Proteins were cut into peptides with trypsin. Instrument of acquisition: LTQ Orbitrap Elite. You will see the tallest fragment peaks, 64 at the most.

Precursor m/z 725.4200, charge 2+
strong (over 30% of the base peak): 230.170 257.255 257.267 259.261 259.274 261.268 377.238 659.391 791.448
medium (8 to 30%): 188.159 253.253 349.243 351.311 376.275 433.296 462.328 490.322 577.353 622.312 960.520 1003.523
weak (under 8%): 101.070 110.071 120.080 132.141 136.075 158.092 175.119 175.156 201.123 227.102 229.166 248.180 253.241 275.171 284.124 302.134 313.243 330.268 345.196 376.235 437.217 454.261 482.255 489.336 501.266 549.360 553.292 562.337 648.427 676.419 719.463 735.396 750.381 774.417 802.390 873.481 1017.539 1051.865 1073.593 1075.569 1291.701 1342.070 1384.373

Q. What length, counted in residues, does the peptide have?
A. 9 amino acid residues.

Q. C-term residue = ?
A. The residue is lysine (K).

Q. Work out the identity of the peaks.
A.
| m/z | ion |
|---|---|
| 376.275 | y(1) |
| 433.296 | y(2) |
| 562.337 | y(3) |
| 659.391 | y(4) |
| 774.417 | y(5) |
| 873.481 | y(6) |
| 960.520 | y(7) |
| 1073.593 | y(8) |
| 377.238 | b(1) |
| 490.322 | b(2) |
| 577.353 | b(3) |
| 676.419 | b(4) |
| 791.448 | b(5) |
| 1017.539 | b(7) |
| 349.243 | a(1) |
| 462.328 | a(2) |
| 549.360 | a(3) |
| 648.427 | a(4) |
| 284.124 | internal-PEG |
| 302.134 | internal-SVD |
| 120.080 | F immonium |
| 230.170 | cleaved tag |

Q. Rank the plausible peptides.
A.
1. [TMT6plex]-FISVDPEGK[TMT6plex]: 99%